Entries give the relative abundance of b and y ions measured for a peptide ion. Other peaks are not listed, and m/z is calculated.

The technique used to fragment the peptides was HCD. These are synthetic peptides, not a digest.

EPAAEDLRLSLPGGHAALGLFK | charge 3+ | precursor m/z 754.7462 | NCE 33
147.113 310 y_1
227.103 43 b_2
294.181 351 y_2
298.140 24 b_3
369.177 24 b_4
407.265 41 y_3
428.756 168 y_8++
457.266 93 y_9++
464.287 137 y_4
485.777 74 y_10++
534.303 999 y_11++
577.371 79 y_5
590.846 53 y_12++
648.408 190 y_6
719.445 255 y_7
768.954 30 y_15++
772.397 34 b_15++
807.915 29 b_16++
825.496 142 y_16++
843.434 19 b_17++
856.504 72 y_8
883.010 94 y_17++
913.525 59 y_9
928.487 22 b_19++
947.531 138 y_18++
970.547 158 y_10
983.049 134 y_19++
985.029 15 b_20++
1018.568 181 y_20++
1067.600 465 y_11
1082.548 24 b_10
1195.632 75 b_11
1267.716 20 y_13
1406.727 18 b_14

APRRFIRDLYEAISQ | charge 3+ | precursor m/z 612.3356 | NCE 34
147.076 733 y_1
169.097 10 b_2
234.108 864 y_2
241.153 18 b_4++
325.198 27 b_3
347.193 18 y_3
449.280 107 b_7++
481.299 13 b_4
506.794 187 b_8++
563.336 27 b_9++
644.867 55 b_10++
709.389 629 b_11++
744.907 999 b_12++
801.449 350 b_13++
844.965 50 b_14++

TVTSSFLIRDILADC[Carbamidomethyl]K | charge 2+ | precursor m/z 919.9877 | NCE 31
147.113 185 y_1
201.123 324 b_2
302.171 84 b_3
307.143 999 y_2
422.170 231 y_3
493.208 300 y_4
503.290 16 b_9++
606.292 173 y_5
623.304 13 b_6
682.374 22 y_11++
719.376 91 y_6
725.890 34 y_12++
736.388 11 b_7
769.406 74 y_13++
819.930 240 y_14++
834.403 25 y_7
869.464 32 y_15++
990.504 96 y_8
1005.573 55 b_9
1103.588 98 y_9
1120.600 164 b_10
1216.672 102 y_10
1233.684 98 b_11
1346.768 178 b_12
1363.740 69 y_11
1417.805 146 b_13
1450.772 68 y_12
1532.832 425 b_14
1537.804 96 y_13
1638.852 144 y_14
1692.863 27 b_15

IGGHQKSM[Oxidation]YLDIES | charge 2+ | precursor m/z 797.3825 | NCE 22
348.177 34 y_3
463.203 25 y_4
493.252 33 b_5
566.284 43 b_10++
615.290 26 y_10++
623.798 354 b_11++
680.340 739 b_12++
712.330 25 y_12++
739.351 28 y_6
744.861 999 b_13++
1018.477 27 b_9
1131.562 117 b_10
1229.572 30 y_10
1246.589 86 b_11

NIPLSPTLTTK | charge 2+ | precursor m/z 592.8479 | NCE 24
147.113 3 y_1
228.134 142 b_2
248.160 2 y_2
325.187 6 b_3
349.208 2 y_3
438.271 2 b_4
479.284 999 y_9++
525.303 4 b_5
535.826 8 y_10++
660.393 46 y_6
747.425 103 y_7
860.509 28 y_8
957.562 683 y_9

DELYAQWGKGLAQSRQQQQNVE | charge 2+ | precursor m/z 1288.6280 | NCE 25
358.161 166 b_3
592.261 118 b_5
720.320 138 b_6
906.399 252 b_7
928.972 241 y_16++
963.421 87 b_8
993.001 221 y_17++
1028.520 250 y_18++
1044.516 148 b_18++
1108.546 344 b_19++
1110.051 237 y_19++
1116.539 107 y_9
1165.567 387 b_20++
1166.593 390 y_20++
1215.101 999 b_21++
1231.115 578 y_21++
1244.598 150 y_10
1315.635 139 y_11
1485.740 97 y_13

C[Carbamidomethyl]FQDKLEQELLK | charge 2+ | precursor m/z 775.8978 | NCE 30
147.113 823 y_1
260.197 747 y_2
308.106 647 b_2
373.281 279 y_3
436.165 383 b_3
461.210 45 b_7++
502.324 214 y_4
525.240 257 b_8++
551.192 427 b_4
589.761 999 b_9++
622.348 443 y_10++
630.382 274 y_5
646.303 265 b_10++
679.287 166 b_5
695.882 350 y_11++
702.845 62 b_11++
759.425 504 y_6
792.371 295 b_6
872.509 694 y_7
921.413 351 b_7
1000.604 579 y_8
1049.472 166 b_8
1115.631 667 y_9
1178.515 421 b_9
1243.689 372 y_10
1291.599 339 b_10
1404.683 225 b_11

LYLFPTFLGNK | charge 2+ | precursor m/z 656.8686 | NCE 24
147.113 12 y_1
261.156 46 y_2
277.155 689 b_2
318.177 37 y_3
388.719 117 y_7++
390.239 431 b_3
431.261 26 y_4
462.253 32 y_8++
518.795 13 y_9++
537.307 106 b_4
578.330 12 y_5
600.327 14 y_10++
679.377 24 y_6
776.430 999 y_7
923.499 473 y_8
1036.583 606 y_9
1199.646 47 y_10

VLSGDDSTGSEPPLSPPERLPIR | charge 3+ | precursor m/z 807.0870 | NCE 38
175.119 204 y_1
213.160 179 b_2
300.192 21 b_3
327.724 15 y_5++
385.256 63 y_3
489.298 109 y_8++
498.340 52 y_4
532.814 54 y_9++
589.356 15 y_10++
637.883 115 y_11++
654.441 44 y_5
686.409 999 y_12++
750.930 38 y_13++
794.446 60 y_14++
822.957 184 y_15++
873.481 96 y_16++
880.536 13 y_7
916.997 180 y_17++
974.510 97 y_18++
977.589 62 y_8
1032.024 23 y_19++
1060.535 51 y_20++
1064.621 18 y_9
1104.051 174 y_21++
1177.705 9 y_10
1274.758 29 y_11
1371.811 35 y_12

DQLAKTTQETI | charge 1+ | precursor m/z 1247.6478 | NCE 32
132.102 6 y_1
244.093 841 b_2
357.177 999 b_3
362.192 15 y_3
428.214 575 b_4
490.251 14 y_4
556.309 101 b_5
591.298 27 y_5
657.357 521 b_6
692.346 20 y_6
758.404 167 b_7
820.441 339 y_7
886.463 125 b_8
891.478 161 y_8
1004.562 65 y_9
1015.505 115 b_9
1116.553 69 b_10
1132.621 32 y_10

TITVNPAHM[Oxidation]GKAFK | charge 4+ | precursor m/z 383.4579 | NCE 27
147.113 173 y_1
183.113 38 y_3++
215.139 267 b_2
294.181 96 y_2
316.187 61 b_3
334.845 126 y_9+++
365.218 53 y_3
372.859 17 y_10+++
417.718 311 y_7++
453.237 184 y_8++
501.763 962 y_9++
529.298 60 b_5
558.785 999 y_10++
608.319 136 y_11++
658.843 90 y_12++
697.370 126 y_6
834.429 169 y_7
834.447 169 b_8
905.466 62 y_8
1002.519 56 y_9

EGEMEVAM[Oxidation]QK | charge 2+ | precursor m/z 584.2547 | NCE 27
147.113 76 y_1
187.071 142 b_2
275.171 119 y_2
316.114 366 b_3
361.181 8 y_6++
422.207 308 y_3
426.701 162 y_7++
447.154 61 b_4
491.223 17 y_8++
493.244 999 y_4
519.733 17 y_9++
592.312 992 y_5
675.265 40 b_6
721.355 815 y_6
746.303 24 b_7
852.395 477 y_7
981.438 72 y_8
1021.396 12 b_9
1038.459 51 y_9

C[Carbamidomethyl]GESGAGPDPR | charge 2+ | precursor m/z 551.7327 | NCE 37
175.119 65 y_1
218.059 124 b_2
272.172 999 y_2
347.102 120 b_3
434.134 15 b_4
484.251 4 y_4
541.273 61 y_5
562.193 5 b_6
612.310 23 y_6
669.331 63 y_7
756.363 87 y_8
885.406 24 y_9
942.428 19 y_10

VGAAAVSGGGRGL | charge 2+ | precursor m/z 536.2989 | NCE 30
132.102 1 y_1
157.097 123 b_2
189.123 2 y_2
228.134 242 b_3
299.171 163 b_4
302.164 4 y_7++
345.224 4 y_3
351.698 14 y_8++
370.208 336 b_5
387.217 6 y_9++
402.246 15 y_4
422.735 4 y_10++
442.241 3 b_11++
458.254 7 y_11++
459.267 60 y_5
469.277 63 b_6
470.752 2 b_12++
486.765 3 y_12++
516.289 307 y_6
556.309 9 b_7
603.321 999 y_7
613.330 3 b_8
670.352 1 b_9
702.389 505 y_8
727.373 1 b_10
773.426 336 y_9
844.464 119 y_10
883.474 2 b_11
915.501 30 y_11
940.496 1 b_12
972.522 70 y_12